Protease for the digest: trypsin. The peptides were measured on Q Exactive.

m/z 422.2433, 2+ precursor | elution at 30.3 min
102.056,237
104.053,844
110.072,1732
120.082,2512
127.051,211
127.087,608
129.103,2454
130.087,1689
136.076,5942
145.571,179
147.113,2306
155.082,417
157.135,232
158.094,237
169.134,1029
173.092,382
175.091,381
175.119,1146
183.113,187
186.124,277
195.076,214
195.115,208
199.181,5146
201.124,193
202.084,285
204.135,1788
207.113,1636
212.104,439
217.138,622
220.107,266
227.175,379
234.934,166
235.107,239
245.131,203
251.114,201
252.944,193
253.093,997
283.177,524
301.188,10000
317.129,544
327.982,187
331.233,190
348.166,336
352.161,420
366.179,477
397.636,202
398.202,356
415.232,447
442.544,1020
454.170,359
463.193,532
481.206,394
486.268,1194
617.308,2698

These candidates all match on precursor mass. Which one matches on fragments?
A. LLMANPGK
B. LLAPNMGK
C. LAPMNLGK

Option A.

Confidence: high, 99%
Assigned peaks: y3 = 301.188; a2 = 199.181; y6 = 617.308; y1-H2O = 129.103; y1 = 147.113; y2 = 204.135; y1-NH3 = 130.087; y5 = 486.268; M immonium = 104.053; internal LM-CO = 217.138; internal PG-CO = 127.087; internal MAN = 317.129; y3-H2O = 283.177; y4 = 415.232; internal NP = 212.104; internal PG = 155.082; b2 = 227.175; y4-NH3 = 398.202; y2-H2O = 186.124; internal LM = 245.131